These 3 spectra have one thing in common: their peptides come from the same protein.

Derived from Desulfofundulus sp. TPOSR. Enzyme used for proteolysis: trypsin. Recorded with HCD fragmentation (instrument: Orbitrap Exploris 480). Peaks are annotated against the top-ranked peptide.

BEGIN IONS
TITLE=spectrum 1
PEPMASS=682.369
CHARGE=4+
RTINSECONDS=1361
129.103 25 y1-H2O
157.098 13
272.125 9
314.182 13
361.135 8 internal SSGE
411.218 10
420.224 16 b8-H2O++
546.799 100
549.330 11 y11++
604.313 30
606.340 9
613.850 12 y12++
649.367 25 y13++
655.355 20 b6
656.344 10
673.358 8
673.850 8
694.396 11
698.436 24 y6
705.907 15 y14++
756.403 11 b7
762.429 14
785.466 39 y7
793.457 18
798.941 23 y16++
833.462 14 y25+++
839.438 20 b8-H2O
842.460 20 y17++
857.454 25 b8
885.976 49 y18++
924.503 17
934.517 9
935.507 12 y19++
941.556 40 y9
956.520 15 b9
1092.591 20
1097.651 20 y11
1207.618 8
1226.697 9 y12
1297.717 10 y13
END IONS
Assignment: LDRNGVTTVSSGEIAEGVGVSPAQVRK
Posterior probability: 99%
Alternative assignments: nothing close
Likely also present: GVDPAMVEKVYR/2 at m/z 682.37, with b2 157.098, b3 272.125, y5 694.396, y6 793.457, y7 924.503, y9 1092.591, y10 1207.618

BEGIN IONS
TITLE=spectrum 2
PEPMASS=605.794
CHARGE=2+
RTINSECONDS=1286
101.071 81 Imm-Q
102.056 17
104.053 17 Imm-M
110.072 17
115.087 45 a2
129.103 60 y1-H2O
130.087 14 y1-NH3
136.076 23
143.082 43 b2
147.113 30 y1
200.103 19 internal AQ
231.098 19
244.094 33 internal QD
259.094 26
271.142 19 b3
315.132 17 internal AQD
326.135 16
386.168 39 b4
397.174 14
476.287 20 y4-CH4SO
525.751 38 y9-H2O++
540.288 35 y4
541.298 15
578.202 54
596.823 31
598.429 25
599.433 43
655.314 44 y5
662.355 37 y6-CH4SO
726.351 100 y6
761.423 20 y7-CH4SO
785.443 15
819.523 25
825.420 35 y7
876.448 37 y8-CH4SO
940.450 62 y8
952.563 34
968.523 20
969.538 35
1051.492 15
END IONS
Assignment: AAQDVADFM[Oxidation]VK
Posterior probability: 99%
Alternative assignments: nothing close

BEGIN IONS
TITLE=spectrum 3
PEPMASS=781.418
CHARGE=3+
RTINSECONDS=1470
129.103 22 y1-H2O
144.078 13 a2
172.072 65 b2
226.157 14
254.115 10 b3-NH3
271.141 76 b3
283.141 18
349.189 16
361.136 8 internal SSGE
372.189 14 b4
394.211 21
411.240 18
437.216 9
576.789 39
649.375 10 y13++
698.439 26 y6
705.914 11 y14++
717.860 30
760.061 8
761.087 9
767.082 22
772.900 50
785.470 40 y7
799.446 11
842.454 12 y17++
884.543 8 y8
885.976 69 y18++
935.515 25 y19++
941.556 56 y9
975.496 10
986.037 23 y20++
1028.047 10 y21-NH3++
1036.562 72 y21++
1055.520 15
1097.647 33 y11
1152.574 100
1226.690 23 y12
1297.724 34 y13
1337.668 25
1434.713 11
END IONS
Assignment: NGVTTVSSGEIAEGVGVSPAQVRK
Posterior probability: 99%
Alternative assignments: nothing close
Likely also present: KPGQPPSYTEVFGR/2 at m/z 781.91, with b2 226.157, b4 411.240, y9 1055.520, y10 1152.574, y13 1434.713

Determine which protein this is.
Redox-sensing transcriptional repressor Rex (rex, A0A1M6L7M0, Desulfofundulus thermosubterraneus).

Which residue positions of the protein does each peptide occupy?
LDRNGVTTVSSGEIAEGVGVSPAQVRK (24-50), NGVTTVSSGEIAEGVGVSPAQVRK (27-50), AAQDVADFMVK (157-167).

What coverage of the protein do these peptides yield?
38 of the 213 residues, or 18%.